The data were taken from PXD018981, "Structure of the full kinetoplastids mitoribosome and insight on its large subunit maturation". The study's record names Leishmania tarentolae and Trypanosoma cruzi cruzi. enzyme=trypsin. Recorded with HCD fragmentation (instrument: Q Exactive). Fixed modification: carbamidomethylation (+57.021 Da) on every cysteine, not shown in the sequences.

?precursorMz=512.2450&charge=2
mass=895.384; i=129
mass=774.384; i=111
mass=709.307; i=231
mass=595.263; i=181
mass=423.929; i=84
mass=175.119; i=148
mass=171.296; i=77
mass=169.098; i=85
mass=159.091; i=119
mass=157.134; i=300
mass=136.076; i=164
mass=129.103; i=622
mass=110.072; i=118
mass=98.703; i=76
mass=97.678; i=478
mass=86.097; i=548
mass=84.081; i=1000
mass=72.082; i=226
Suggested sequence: KWNPYCR
Estimated confidence: 0.99
PTMs: only the fixed ones; Mass error: -0.2 ppm; Intensity explained: 42%; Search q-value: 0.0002; Protein match: Uncharacterized protein (LtaPh_2700800, A0A640KK86); Position in protein: 454-460; Organism: Leishmania tarentolae; Stretches of unproven order: P4-C6
Explained peaks: imm. K-NH3 at 84.081, imm. Y at 136.076, imm. W at 159.091, y1 at 175.119, y4 at 595.263, y5 at 709.307, y6 at 895.384